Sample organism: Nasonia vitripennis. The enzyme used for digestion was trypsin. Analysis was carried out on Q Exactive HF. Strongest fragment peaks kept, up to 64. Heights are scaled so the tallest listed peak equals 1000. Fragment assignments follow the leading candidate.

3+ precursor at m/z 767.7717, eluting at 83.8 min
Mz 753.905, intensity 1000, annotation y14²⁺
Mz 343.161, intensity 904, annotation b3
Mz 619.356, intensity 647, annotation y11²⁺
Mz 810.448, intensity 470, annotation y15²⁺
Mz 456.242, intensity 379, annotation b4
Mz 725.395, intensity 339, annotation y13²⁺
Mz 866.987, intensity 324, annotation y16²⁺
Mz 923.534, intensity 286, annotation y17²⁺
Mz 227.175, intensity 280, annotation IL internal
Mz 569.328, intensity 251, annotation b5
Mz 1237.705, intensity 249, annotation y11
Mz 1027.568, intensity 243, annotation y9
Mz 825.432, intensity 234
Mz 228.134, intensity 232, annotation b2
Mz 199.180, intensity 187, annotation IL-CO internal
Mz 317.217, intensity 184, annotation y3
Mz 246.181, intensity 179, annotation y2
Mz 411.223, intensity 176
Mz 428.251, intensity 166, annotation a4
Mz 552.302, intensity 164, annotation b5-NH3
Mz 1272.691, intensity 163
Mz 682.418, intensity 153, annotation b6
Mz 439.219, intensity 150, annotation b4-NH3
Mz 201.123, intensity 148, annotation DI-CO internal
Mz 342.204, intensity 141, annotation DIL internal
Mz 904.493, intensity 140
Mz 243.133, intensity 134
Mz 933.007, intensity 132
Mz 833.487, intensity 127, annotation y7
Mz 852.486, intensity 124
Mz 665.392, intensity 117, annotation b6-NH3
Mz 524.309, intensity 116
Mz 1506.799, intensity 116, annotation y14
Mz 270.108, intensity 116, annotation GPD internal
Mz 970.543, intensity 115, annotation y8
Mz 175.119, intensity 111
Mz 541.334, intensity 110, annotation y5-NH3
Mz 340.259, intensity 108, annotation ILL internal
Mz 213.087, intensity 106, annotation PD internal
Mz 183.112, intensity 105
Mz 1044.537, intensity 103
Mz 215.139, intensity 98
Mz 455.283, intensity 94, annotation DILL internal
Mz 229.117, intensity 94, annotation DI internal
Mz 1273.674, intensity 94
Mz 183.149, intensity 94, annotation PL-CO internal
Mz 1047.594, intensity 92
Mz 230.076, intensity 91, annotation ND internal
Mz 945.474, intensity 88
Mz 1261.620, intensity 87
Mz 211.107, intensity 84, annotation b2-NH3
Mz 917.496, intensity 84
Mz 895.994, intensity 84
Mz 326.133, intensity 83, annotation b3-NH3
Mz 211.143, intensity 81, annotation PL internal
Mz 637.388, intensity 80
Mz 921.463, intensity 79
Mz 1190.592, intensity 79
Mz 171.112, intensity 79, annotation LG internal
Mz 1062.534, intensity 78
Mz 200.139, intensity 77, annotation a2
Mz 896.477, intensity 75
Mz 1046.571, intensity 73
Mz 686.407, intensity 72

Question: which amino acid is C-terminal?
That is lysine (K).

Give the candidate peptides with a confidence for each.
LNDILLLGPDPLGHFQQIAVK (0.98)

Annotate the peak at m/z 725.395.
Assignment for m/z 725.395: y13²⁺, i.e. the last 13 residues (PDPLGHFQQIAVK), charge 2+.

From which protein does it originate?
GTP-binding protein 1 (A0A7M7Q4S4), residues 391 to 411.

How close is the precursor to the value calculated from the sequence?
Against the calculated m/z of 767.7704, the error is +1.7 ppm.